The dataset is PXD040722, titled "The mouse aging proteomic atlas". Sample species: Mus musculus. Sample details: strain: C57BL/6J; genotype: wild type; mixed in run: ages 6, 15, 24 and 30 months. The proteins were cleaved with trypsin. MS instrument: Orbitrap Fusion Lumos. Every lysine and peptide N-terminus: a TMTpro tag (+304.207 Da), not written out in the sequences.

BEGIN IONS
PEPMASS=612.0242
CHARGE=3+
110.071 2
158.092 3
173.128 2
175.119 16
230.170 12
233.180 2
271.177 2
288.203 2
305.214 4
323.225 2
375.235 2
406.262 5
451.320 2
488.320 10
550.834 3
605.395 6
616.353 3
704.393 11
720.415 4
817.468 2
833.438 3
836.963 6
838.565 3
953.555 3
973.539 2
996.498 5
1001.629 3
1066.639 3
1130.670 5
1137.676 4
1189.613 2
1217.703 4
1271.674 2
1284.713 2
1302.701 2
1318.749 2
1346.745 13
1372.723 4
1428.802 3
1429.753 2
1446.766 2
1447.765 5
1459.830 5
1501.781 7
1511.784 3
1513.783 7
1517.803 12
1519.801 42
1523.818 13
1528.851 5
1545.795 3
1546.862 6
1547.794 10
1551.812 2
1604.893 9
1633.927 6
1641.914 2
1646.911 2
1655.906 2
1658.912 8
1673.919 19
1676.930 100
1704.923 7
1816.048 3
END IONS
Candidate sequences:
1. TKYESELSLR (prob. 0.99)
Modified residues: only the fixed ones
Molecular formula: C69[13C]14H138N16[15N]4O25
Theoretical neutral mass: 1833.0493 Da
Explained intensity: 25%
From protein: Keratin, type I cuticular Ha3-II (Krt33b, Q61897)
Protein positions: 143-152
Taxon: Mus musculus
Measured neutral mass: 1833.051 Da
Order taken from the database: none
Fragment ions: 158.092 = y1-NH3; 175.119 = y1; 271.177 = y2-NH3; 288.203 = y2; 305.214 = intact tag; 375.235 = y3; 406.262 = b1; 488.320 = y4; 704.393 = y6; 833.438 = y7; 838.565 = b2; 996.498 = y8; 1001.629 = b3; 1130.670 = b4; 1217.703 = b5; 1318.749 = a6; 1346.745 = b6; 1428.802 = y9; 1459.830 = b7; 1528.851 = b8-H2O; 1546.862 = b8